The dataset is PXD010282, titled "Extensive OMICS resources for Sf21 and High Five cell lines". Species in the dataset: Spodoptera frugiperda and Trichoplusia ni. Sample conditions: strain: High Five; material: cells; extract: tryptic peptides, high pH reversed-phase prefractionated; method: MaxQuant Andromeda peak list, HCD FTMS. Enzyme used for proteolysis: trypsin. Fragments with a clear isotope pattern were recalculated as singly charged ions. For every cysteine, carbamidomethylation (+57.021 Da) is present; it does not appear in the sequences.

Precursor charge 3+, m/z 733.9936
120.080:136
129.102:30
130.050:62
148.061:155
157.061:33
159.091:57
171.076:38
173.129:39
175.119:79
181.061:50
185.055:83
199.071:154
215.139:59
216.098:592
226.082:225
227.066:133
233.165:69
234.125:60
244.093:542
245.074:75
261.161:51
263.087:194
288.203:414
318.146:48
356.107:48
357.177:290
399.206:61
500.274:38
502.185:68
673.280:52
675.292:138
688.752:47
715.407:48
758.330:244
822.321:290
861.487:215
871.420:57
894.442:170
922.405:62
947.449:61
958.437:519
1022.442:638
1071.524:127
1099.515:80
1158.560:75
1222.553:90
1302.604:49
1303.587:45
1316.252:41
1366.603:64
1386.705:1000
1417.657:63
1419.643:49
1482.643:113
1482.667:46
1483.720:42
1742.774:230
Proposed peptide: NELTNFDGSSISLM[Oxidation]EM[Oxidation]SHR
Estimated confidence: 0.99
Precursor mass error: +0.8 ppm
Share of listed intensity explained: 54%
Cleavages seen: 10 of 18
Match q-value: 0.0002
Protein: Phosphoserine aminotransferase (LOC113500574, A0A7E5W997)
Location: 24-42
Organism: Trichoplusia ni
Neutral mass: 2198.959 Da
Identified fragments:
1022.442 y8
216.098 a2
244.093 b2
958.437 y8-CH4SO
357.177 b3
822.321 y6
758.330 y6-CH4SO
1742.774 y15
226.082 b2-H2O
675.292 y5
120.080 imm F
227.066 b2-NH3
1071.524 y9-CH4SO
1222.553 y10
175.119 y1
1158.560 y10-CH4SO
1366.603 y12
922.405 y16^2
399.206 y3
215.139 internal LT
1302.604 y12-CH4SO